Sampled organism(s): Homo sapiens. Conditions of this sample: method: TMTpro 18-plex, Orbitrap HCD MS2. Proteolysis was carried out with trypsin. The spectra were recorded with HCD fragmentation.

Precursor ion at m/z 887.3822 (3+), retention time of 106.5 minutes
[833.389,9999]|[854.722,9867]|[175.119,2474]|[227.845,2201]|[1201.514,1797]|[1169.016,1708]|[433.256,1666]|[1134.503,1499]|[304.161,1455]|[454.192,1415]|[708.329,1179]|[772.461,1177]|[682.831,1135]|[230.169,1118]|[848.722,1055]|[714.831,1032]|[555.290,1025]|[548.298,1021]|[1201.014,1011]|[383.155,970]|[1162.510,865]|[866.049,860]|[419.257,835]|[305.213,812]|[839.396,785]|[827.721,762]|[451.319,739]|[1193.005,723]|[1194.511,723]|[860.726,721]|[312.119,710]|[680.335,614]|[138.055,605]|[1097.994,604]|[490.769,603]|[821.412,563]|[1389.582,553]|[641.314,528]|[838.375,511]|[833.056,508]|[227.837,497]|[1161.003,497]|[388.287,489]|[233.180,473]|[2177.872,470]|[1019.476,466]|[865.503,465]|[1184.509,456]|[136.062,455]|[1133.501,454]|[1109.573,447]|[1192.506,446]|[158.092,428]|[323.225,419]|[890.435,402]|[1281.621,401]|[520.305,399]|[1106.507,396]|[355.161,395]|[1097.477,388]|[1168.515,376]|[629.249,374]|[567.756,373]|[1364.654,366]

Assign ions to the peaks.
175.119 = y(1) +R | 304.161 = y(2) +E | 865.503 = y(4) +K[TMTpro]E | 433.256 = y(4)²⁺ | 490.769 = y(5)²⁺ +D | 1109.573 = y(6) +E | 555.290 = y(6)²⁺ | 1281.621 = y(8) +GD | 641.314 = y(8)²⁺ | 714.831 = y(9)²⁺ +M[Oxidation] | 419.257 = b(1) +[TMTpro]-N | 548.298 = b(2) +E | 708.329 = b(3) +C[Carbamidomethyl] | 821.412 = b(4) +I | 158.092 = y(1)-NH3 | 1364.654 = y(9)-CH4SO | 682.831 = y(9)-CH4SO²⁺ | 2177.872 = y(15)-CH4SO | 890.435 = b(5)-H3PO4 | 1019.476 = b(6)-H3PO4 | 1134.503 = b(7)-H3PO4 | 520.305 = a(2) | 680.335 = a(3) | 854.722 = p-H3PO4³⁺ | 866.049 = p-CH4SO³⁺ | 305.213 = cleaved tag

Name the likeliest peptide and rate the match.
- [TMTpro]-NEC[Carbamidomethyl]IS[Phospho]EDM[Oxidation]GDEDK[TMTpro]EER: very strong, 99%

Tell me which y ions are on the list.
y1, y2, y4, y5, y6, y8 and y9.

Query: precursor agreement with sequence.
The theoretical m/z is 887.3831, which gives an error of -1.1 ppm.

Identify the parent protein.
BRCA1-A complex subunit RAP80 (UIMC1, Q96RL1), residues 346 to 361.

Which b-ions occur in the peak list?
b1, b2, b3 and b4.